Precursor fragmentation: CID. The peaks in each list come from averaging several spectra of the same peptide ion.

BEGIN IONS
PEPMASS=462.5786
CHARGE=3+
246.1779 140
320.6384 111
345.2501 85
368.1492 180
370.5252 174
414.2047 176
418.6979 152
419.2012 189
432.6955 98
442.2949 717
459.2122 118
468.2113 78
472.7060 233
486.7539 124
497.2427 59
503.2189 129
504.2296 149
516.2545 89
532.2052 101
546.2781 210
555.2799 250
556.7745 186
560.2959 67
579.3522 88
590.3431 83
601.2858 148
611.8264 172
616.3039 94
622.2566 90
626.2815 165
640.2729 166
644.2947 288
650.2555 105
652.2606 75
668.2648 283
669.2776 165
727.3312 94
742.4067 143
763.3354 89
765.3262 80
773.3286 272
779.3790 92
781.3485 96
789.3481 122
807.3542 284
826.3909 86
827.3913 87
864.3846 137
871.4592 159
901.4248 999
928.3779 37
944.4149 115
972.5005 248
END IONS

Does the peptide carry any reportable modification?
None.

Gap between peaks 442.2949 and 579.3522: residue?
The step is 137.0573; histidine (H) has residue mass 137.0589 and matches it.

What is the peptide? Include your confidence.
{"YLHTEYHPVVK": "very high, 99%"}

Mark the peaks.
246.1779	y2
345.2501	y3
368.1492	internal HTE
370.5252	y9+++
414.2047	b3
442.2949	y4
472.7060	b7++
486.7539	y8++
497.2427	b4-H2O
546.2781	y9-H2O++
555.2799	y9++
579.3522	y5
611.8264	y10++
616.3039	a5
626.2815	b5-H2O
644.2947	b5
742.4067	y6
789.3481	b6-H2O
807.3542	b6
871.4592	y7
944.4149	b7
972.5005	y8